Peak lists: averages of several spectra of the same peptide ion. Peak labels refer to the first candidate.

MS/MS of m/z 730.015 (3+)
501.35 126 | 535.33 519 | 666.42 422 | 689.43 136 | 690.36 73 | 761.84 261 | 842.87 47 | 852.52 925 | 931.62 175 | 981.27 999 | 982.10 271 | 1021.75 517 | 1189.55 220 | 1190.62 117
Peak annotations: 535.33 -> y4, 666.42 -> y5, 852.52 -> y7, 981.27 -> y16++, 689.43 -> b6, 931.62 -> b8, 1189.55 -> b10, 761.84 -> b13++, 1021.75 -> b17++, 690.36 -> b6 13C, 1190.62 -> b10 13C
Candidate sequences:
1. NLSDMKEIEEFADMFIQK - 0.90
Mods: none | Elemental formula: C96H150N22O32S2 | Cleavages seen: 8 of 17

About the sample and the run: Sampled organism(s): Plasmodium falciparum. MS2 fragmentation method: CID. Fragment tolerance: 0.5 m/z.